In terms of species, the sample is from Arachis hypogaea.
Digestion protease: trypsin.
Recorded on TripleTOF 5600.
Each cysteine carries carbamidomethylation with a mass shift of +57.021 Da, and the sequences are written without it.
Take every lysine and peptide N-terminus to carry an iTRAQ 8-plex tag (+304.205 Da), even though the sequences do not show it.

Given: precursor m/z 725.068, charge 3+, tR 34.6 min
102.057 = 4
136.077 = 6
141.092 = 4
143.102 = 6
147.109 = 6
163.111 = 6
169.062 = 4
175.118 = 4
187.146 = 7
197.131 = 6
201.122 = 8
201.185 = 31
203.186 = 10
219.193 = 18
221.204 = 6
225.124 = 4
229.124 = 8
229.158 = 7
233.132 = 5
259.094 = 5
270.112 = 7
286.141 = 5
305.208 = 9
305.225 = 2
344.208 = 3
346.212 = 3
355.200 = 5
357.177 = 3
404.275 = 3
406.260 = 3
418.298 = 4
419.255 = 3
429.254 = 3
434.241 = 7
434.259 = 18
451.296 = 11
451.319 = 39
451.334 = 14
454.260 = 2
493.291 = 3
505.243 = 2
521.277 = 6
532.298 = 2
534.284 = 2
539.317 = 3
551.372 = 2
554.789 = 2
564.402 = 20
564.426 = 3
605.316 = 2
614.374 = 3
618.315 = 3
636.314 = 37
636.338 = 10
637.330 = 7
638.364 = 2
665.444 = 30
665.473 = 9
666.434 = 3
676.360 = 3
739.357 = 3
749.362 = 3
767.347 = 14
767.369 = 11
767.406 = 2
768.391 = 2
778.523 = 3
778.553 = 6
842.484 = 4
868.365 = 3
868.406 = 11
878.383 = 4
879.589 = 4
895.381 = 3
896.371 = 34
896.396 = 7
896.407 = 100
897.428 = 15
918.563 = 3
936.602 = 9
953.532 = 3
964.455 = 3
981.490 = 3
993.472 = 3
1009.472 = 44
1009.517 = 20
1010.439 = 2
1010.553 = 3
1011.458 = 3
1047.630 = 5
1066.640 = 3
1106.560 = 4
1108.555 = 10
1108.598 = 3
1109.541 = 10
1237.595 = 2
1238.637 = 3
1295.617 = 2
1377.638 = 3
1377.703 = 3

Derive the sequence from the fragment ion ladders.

The precursor has m/z 725.068 and charge 3+, which gives a neutral mass of 2172.182 Da.

The y-ion series, read from the C-terminus, with a start of 19.018 (water plus a proton):
y1 451.319: +432.301 = K(+304.21)
y2 564.402: +113.083 = L/I
y3 665.444: +101.042 = T
y4 778.523: +113.079 = L/I
y5 879.589: +101.066 = T
y6 936.602: +57.013 = G
MH+ exceeds the last y ion by 1236.59, corresponding to a gap, not read here

b ions read from the N-terminal end; the starting point is a proton (1.007):
b1 434.259: +433.252 = E with the terminal +304.21
b3 636.314: +202.055 = a mass that would fit D + S
b4 767.347: +131.033 = M
b5 896.396: +129.049 = E
b6 1009.472: +113.076 = L/I
b7 1108.555: +99.083 = V
b8 1237.595: +129.040 = E

So far the sequence reads E(202.055 Da)MELVEGTLTLK, with masses in place of the unread parts. Leu and Ile weigh the same, so both are written L.

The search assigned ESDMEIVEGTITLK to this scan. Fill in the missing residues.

202.055 = SD (calculated 202.059)
Its calculated mass is 2172.181 Da, and the precursor gives 2172.182.

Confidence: 0.99
Fragment matches: 1009.472 = b6, 451.319 = y1, 636.314 = b3, 665.444 = y3, 564.402 = y2, 434.259 = b1, 767.347 = b4, 868.406 = a5, 1108.555 = b7, 936.602 = y6, 896.396 = b5, 286.141 = internal VEG, 1047.630 = y7-H2O, 879.589 = y5, 878.383 = b5-H2O, 1377.638 = b10-H2O, 981.490 = a6, 739.357 = a4, 778.523 = y4, 406.260 = a1, 618.315 = b3-H2O, 493.291 = a2, 1237.595 = b8